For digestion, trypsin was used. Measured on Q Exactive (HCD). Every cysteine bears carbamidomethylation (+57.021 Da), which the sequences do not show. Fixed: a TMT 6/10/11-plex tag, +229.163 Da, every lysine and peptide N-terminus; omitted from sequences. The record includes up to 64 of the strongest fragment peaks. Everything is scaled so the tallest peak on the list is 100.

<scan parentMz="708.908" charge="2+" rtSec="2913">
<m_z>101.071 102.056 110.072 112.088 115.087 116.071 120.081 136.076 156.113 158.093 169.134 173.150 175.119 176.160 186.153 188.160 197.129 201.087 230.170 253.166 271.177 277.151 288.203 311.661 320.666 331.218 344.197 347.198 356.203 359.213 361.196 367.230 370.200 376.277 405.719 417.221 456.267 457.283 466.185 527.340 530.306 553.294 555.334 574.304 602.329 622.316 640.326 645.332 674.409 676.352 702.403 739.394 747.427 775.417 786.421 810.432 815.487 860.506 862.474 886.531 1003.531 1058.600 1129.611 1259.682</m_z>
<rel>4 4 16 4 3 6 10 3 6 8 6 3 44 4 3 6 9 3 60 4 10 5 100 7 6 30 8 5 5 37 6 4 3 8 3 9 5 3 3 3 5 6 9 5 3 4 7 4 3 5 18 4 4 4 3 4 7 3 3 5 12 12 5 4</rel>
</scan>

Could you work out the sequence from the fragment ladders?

Precursor m/z = 708.908, charge = 2+, neutral mass = 1415.801 Da.

Reading from the C-terminal end, the y series starts at water plus a proton (19.018):
y1 175.119: +156.101 = R
y2 288.203: +113.084 = L/I
y ion 602.329: +314.126 = possibly Q + W (order not shown)
y ion 862.474: +260.145 = possibly F + L/I (order not shown)
y ion 1058.600: +196.126 = possibly P + V (order not shown)
Subtracting the last y ion from MH+: 358.21 = E with the terminal +229.16

b ladder from the N-terminus, baseline proton = 1.007:
b1 359.213: +358.206 = E with the terminal +229.16
b2 456.267: +97.054 = P
b3 555.334: +99.067 = V
b4 702.403: +147.069 = F
b5 815.487: +113.084 = L/I
b6 886.531: +71.044 = A
b ion 1129.611: +243.080 = possibly D + Q, or E + N (order not shown)
Whole peptide (MH+, less water) minus the last b ion: 269.19 = possibly L/I + R (order not shown)

Sequence with mass gaps: EPVFLA<243.080>LR. L is written for L/I.

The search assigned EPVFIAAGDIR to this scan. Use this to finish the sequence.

AGD weighs 243.086, for the gap of 243.080.
Total: 1415.798 Da calculated, 1415.801 Da from the precursor.

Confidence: 99%
Ion assignments:
mz,ion
102.056,immonium E
112.088,immonium R-NH3
120.081,immonium F
158.093,y1-NH3+
169.134,PV-CO internal
175.119,y1+
197.129,PV internal
230.170,whole tag
271.177,y2-NH3+
288.203,y2+
331.218,a1+
344.197,PVF internal
359.213,b1+
456.267,b2+
457.283,PVFI internal
527.340,a3+
555.334,b3+
602.329,y6+
674.409,a4+
702.403,b4+
815.487,b5+
862.474,y8+
886.531,b6+
1058.600,y10+
1129.611,b9+